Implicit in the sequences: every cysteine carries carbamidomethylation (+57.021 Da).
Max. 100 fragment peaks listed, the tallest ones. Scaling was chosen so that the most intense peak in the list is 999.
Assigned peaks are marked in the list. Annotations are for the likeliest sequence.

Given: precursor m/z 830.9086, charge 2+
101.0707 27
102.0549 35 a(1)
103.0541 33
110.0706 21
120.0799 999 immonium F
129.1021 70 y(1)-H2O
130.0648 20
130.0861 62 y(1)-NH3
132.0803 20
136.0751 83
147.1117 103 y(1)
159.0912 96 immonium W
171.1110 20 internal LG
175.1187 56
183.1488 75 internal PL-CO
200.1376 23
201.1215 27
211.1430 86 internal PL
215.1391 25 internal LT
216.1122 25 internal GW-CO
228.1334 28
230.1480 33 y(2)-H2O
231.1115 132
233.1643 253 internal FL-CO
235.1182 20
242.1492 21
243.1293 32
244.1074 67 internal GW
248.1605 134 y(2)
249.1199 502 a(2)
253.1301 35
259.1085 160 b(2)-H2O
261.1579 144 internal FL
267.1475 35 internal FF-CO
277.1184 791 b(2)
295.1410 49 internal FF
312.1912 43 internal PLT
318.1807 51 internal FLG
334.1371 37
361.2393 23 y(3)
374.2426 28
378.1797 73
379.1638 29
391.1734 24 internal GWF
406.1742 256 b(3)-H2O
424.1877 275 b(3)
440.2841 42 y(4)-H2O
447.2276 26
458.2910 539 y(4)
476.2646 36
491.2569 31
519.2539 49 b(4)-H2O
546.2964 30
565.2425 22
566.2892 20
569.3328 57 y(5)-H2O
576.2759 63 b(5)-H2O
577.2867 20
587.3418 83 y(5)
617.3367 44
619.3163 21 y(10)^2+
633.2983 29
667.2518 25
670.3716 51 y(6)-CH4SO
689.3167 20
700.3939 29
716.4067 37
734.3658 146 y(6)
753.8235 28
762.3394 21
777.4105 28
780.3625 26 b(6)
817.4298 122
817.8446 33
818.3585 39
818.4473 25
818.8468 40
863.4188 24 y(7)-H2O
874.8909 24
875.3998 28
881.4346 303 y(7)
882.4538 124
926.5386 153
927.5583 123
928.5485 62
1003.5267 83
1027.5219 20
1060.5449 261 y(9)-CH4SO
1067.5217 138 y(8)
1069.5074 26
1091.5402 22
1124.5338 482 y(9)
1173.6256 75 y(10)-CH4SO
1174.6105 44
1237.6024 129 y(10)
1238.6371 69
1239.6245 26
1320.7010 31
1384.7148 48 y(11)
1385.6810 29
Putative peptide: EFFLGWFM(+15.99)EPLTK
Estimated confidence: 99%
PTMs: oxidation on M8
Formula: C82H113N15O20S
Error: +1.2 ppm
Cleavages seen: 11 of 12
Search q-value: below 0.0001
Measured neutral mass: 1659.803 Da

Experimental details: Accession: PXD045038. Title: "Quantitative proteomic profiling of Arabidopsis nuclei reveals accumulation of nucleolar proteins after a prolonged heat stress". The sample was taken from Arabidopsis thaliana. Experimental condition: strain: Col-0; material: seedling nuclei; time: 15-day-old seedlings; medium: MS medium with 1% sucrose; extract: nuclear protein extract. Cleavage enzyme: trypsin. Mass spectrometer: Q Exactive Plus.